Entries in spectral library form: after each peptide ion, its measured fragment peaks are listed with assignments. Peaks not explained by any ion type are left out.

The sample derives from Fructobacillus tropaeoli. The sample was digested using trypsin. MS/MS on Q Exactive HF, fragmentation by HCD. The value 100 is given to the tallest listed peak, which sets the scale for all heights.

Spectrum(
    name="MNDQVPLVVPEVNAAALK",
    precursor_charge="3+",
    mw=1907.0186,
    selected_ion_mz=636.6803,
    peak_mz=[70.066, 72.081, 74.061, 84.045, 84.081, 86.097, 87.056, 88.040, 101.071, 102.056, 104.053, 129.102, 130.087, 147.113, 183.149, 199.108, 200.139, 211.144, 227.102, 228.135, 244.093, 257.123, 260.197, 310.212, 326.171, 328.163, 331.236, 358.134, 361.118, 402.273, 409.282, 456.760, 457.203, 473.311, 489.178, 560.253, 571.224, 582.289, 587.350, 588.246, 685.297, 686.415, 798.384, 912.518],
    rel_int=[27, 100, 2, 2, 2, 29, 1, 2, 2, 1, 3, 5, 2, 6, 1, 6, 5, 3, 9, 3, 1, 1, 3, 5, 3, 2, 2, 3, 2, 2, 1, 4, 2, 1, 2, 2, 2, 2, 2, 7, 1, 4, 1, 2],
    assignment=["P immonium", "V immonium", "y1++", "E-H2O immonium", "K-NH3 immonium", "L/I immonium", "N immonium", "D immonium", "Q immonium", "E immonium", "M immonium", "y1-H2O", "y1-NH3", "y1", "int. PL-CO", "int. PE-CO", "int. QV-CO", "int. PL", "int. PE", "int. QV", "int. DQ", "int. NAA", "y2", "int. VPL", "int. VPE", "int. NAAA", "y3", "int. NDQ", "b3", "y4", "int. VPLV", "y9++", "int. NDQV", "y5", "b4", "a5", "b5-NH3", "int. PEVNAA", "y6", "b5", "b6", "y7", "b7", "y9"]
)
Confidence: 99%

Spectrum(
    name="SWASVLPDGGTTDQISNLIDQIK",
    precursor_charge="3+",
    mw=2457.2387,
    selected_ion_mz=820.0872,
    peak_mz=[70.066, 72.081, 74.061, 84.045, 84.081, 86.097, 101.071, 115.050, 129.102, 130.086, 147.113, 159.076, 159.091, 185.091, 187.107, 202.081, 213.086, 240.134, 244.092, 246.123, 258.147, 260.197, 270.108, 274.118, 315.166, 327.129, 345.155, 357.177, 370.244, 371.228, 388.255, 414.175, 428.177, 428.249, 432.187, 503.281, 513.245, 531.258, 616.364, 626.334, 644.343, 729.447, 930.521],
    rel_int=[24, 24, 9, 9, 11, 100, 15, 8, 9, 18, 35, 3, 17, 5, 8, 6, 10, 20, 16, 42, 11, 16, 5, 75, 7, 6, 26, 10, 6, 14, 13, 34, 7, 4, 12, 33, 30, 6, 21, 11, 4, 5, 4],
    assignment=["P immonium", "V immonium", "y1++", "Q-NH3 immonium", "K-NH3 immonium", "L/I immonium", "Q immonium", "int. GG", "y1-H2O", "y1-NH3", "y1", "int. AS", "W immonium", "int. PD-CO", "int. SV", "int. SN", "int. PD", "int. ASV-H2O", "int. DQ", "a2", "int. ASV", "y2", "int. PDG", "b2", "int. ISN", "int. PDGG", "b3", "int. DQI", "y3-H2O", "y3-NH3", "y3", "b4-H2O", "int. PDGGT", "int. ISNL", "b4", "y4", "b5-H2O", "b5", "y5", "b6-H2O", "b6", "y6", "y8"]
)
Confidence: 99%

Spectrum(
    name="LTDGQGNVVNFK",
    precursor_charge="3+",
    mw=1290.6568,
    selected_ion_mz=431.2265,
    peak_mz=[72.081, 74.061, 84.045, 84.081, 86.097, 87.056, 88.040, 101.071, 120.081, 129.102, 130.086, 147.113, 172.072, 173.056, 186.088, 186.124, 187.144, 197.128, 214.119, 215.139, 217.081, 294.181, 391.194, 408.225, 507.292, 606.358],
    rel_int=[100, 7, 25, 23, 89, 13, 5, 6, 20, 24, 13, 24, 5, 4, 12, 6, 10, 5, 9, 8, 4, 12, 5, 17, 15, 4],
    assignment=["V immonium", "y1++", "Q-NH3 immonium", "K-NH3 immonium", "L/I immonium", "N immonium", "D immonium", "Q immonium", "F immonium", "y1-H2O", "y1-NH3", "y1", "int. GN", "int. DG", "int. GQ", "int. NV-CO", "a2", "b2-H2O", "int. NV", "b2", "int. TD", "y2", "y3-NH3", "y3", "y4", "y5"]
)
Confidence: 99%